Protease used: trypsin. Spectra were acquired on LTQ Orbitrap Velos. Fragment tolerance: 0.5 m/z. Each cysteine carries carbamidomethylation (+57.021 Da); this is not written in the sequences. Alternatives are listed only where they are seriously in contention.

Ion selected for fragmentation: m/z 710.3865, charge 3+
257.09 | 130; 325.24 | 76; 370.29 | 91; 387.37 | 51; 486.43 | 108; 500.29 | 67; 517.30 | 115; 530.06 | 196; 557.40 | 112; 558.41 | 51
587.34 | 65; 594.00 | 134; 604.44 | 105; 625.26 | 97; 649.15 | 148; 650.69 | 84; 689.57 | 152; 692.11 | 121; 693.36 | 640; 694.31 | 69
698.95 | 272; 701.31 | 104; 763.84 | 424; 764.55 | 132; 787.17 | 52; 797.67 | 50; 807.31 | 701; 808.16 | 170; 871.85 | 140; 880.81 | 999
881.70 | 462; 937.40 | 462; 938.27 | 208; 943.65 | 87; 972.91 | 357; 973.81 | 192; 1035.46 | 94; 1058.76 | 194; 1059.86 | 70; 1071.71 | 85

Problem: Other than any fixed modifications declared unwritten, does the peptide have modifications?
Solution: The answer is yes: oxidation on M5.

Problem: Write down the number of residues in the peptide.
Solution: 19 residues in total.

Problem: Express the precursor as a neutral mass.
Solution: In daltons, 2128.138, from (m/z − 1.00728) × 3.

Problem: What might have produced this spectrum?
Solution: ANALM(+15.99)SPELKPEQFAVLVR, almost certain, 99%

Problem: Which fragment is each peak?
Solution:
257.09: b3
370.29: b4
387.37: y3
486.43: y4
500.29: b5-NH3
517.30: b5
530.06: y9(2+)
557.40: y5
558.41: y5 isotope
594.00: y10(2+)
604.44: b6
625.26: y16(3+)
649.15: y17(3+) or b12(2+)
650.69: y11(2+)
701.31: b7
763.84: y13(2+)
787.17: b14(2+)
807.31: y14(2+)
871.85: b16(2+) or y15-H2O(2+)
880.81: y15(2+)
937.40: y16(2+)
943.65: b9 or y8-H2O
972.91: y17(2+)
1058.76: y9
1059.86: y9 isotope
1071.71: b10

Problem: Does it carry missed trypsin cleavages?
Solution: Missed sites: 0.

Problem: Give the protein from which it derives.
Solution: CSC1-like protein ERD4 (D5086_0000120180, A0A4U5QA74), residues 177 to 195 (other genes whose proteins hold it: 1).

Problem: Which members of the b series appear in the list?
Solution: b3, b4, b5, b6, b7, b10 and b14.

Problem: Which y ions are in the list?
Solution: y3, y4, y5, y9, y10, y11, y13, y14, y15, y16 and y17.